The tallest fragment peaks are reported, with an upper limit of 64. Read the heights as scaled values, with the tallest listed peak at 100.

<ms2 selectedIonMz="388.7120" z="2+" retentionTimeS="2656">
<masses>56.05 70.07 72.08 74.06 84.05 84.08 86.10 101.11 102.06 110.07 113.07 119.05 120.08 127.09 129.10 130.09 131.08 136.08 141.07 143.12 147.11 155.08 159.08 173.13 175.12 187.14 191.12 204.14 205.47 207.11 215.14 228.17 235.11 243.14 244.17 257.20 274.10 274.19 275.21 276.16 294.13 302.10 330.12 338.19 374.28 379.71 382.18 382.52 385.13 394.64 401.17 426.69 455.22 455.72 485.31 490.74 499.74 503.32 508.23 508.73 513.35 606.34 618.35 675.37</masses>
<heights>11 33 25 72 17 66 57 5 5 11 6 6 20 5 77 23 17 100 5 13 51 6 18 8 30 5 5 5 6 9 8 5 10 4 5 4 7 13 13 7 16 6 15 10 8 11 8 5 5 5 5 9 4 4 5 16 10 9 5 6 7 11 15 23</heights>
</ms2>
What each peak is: 147.11: y(1) +K; 275.21: y(2) +K; 374.28: y(3) +V; 503.32: y(4) +E; 618.35: y(5) +D; 675.37: y(6) +G; 338.19: y(6)^2; 159.08: b(2) +TG; 274.10: b(3) +D; 129.10: y(1)-H2O; 130.09: y(1)-NH3; 257.20: y(2)-H2O; 485.31: y(4)-H2O; 141.07: b(2)-H2O; 385.13: b(4)-H2O; 74.06: a(1); 131.08: a(2); 379.71: precursor-H2O^2; 302.10: internal-GDE; 401.17: internal-GDEV; 72.08: immonium V; 84.05: immonium E-H2O; 84.08: immonium K-NH3; 101.11: immonium K; 102.06: immonium E
Best candidate: TGDEVKK [0.99]
Molecular formula: C32H57N9O13
Error: +2.4 ppm
Backbone bonds with an ion: 6 of 6
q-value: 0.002

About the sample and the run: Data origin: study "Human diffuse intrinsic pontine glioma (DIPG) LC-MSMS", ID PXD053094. The material is from Homo sapiens. Sample conditions: material: anti-Flag immunoprecipitate from whole-cell lysate; extract: Flag affinity pull-down, SDS-PAGE gel bands. The enzyme used for digestion was trypsin. Peptides were fragmented with HCD and the spectra were recorded on Q Exactive HF.